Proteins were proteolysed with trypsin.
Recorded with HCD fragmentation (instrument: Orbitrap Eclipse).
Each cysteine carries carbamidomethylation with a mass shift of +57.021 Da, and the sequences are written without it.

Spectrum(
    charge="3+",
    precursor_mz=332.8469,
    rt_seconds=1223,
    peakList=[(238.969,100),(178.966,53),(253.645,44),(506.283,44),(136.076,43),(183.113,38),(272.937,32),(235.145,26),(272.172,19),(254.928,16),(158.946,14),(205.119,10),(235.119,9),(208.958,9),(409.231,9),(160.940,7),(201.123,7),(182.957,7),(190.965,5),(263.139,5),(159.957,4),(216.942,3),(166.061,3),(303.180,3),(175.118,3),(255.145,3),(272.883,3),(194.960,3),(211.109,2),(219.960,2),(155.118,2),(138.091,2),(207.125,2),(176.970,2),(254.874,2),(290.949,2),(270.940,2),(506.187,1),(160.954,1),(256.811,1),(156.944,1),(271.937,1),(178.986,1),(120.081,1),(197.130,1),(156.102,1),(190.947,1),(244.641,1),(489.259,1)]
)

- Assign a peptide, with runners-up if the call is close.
  EVYVPHPR
Probability: 0.99

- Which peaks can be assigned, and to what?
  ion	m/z
y4(2+)	253.645
y4	506.283
immonium Y	136.076
y2	272.172
y3(2+)	205.119
y3	409.231
a2	201.123
y5(2+)	303.180
y1	175.118
y2-NH3	255.145
b2-H2O	211.109
y6(3+)	256.811
y4-NH3	489.259